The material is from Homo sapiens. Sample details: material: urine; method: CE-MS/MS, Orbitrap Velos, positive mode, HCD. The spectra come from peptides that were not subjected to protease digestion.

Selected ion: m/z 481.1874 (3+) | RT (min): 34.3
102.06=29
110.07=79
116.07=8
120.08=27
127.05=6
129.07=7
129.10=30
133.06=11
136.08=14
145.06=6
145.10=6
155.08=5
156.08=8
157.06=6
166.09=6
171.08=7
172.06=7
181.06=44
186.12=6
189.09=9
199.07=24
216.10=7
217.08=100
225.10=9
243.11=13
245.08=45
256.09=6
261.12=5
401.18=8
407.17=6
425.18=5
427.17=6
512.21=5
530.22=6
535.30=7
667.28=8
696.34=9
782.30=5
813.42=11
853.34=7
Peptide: DEAGSEADHEGTHS
Est. probability: 99%
Runners-up: none
PTMs: none | Formula: C55H80N18O28 | Calculated monoisotopic mass: 1440.5389 Da | Error: +1.0 ppm | Matched intensity: 57% | Cleavages seen: 7 of 13 | Protein match: Fibrinogen alpha chain (FGA, P02671) | Location: 605-618 | Taxon: Homo sapiens | Order not fixed by the main ion series: D1-E2, A3-E6, G11-T12, H13-S14
What each peak is:
ion	m/z
y2	243.11
y4	401.18
y5	530.22
y6	667.28
y7	782.30
y8	853.34
y8++	427.17
b2	245.08
y2-H2O	225.10
y5-H2O	512.21
a2	217.08
internal-GS-H2O	127.05
internal-AG	129.07
internal-GS	145.06
internal-AGS	216.10
internal-HEGT	425.18
imm. E	102.06
imm. H	110.07